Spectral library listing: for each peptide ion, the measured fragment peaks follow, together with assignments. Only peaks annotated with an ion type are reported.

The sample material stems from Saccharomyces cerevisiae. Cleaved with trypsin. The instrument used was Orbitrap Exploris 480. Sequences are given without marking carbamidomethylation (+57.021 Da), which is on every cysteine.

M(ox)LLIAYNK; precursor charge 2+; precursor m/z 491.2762
129.1027	80	y1-H2O
130.0862	17	y1-NH3
136.0759	55	imm Y
147.1137	40	y1
233.1322	100	a2
261.1284	37	b2
261.1559	39	y2
374.2098	47	b3
424.2212	39	y3
495.2563	42	y4
608.3372	41	y5
721.4256	28	y6
Estimated probability: 0.99